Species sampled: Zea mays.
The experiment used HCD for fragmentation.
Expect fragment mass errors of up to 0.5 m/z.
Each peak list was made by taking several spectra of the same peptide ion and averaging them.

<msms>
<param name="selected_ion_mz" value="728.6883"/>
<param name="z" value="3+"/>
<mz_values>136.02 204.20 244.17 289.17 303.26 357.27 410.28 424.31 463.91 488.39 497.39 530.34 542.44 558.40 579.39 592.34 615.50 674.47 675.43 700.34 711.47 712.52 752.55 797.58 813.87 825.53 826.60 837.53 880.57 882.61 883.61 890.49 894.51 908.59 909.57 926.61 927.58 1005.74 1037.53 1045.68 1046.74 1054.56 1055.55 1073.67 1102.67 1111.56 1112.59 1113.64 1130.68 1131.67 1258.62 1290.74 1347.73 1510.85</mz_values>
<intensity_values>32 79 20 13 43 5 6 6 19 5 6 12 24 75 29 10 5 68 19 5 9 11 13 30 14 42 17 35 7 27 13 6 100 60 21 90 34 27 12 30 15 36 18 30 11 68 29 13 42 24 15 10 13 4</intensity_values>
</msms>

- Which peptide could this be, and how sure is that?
  SSNIRPGLTFGC(cam)GYDQQVGK
Chance of being right: 99%

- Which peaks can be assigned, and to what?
  imm(Y) = 136.02, y2+ = 204.20, b3+ = 289.17, y3+ = 303.26, y7-H2O++ = 410.28, b9++ = 463.91, a5+ = 530.34, y5-NH3+ = 542.44, b5+ = 558.40, y6+ = 674.47, y6+ isotope = 675.43, b7+ = 712.52, a8+ = 797.58, y15++ or b15++ = 813.87, b8+ = 825.53, b8+ isotope = 826.60, y7+ = 837.53, y8+ = 894.51, b9-H2O+ = 908.59, b9+ = 926.61, b9+ isotope = 927.58, y18++ = 1005.74, y9-NH3+ = 1037.53, y9+ = 1054.56, y9+ isotope = 1055.55, b10+ = 1073.67, a11+ = 1102.67, y10+ = 1111.56, y10+ isotope = 1112.59, b11+ = 1130.68, b11+ isotope = 1131.67, y11+ = 1258.62, b12+ = 1290.74, b13+ = 1347.73, b14+ = 1510.85

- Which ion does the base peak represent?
  m/z: 894.51 | Ion: y8+ | Description: the last 8 residues (GYDQQVGK), charge 1+

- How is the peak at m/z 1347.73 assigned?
  mz=1347.73; ion=b13+; description=the first 13 residues (SSNIRPGLTFGCG), charge 1+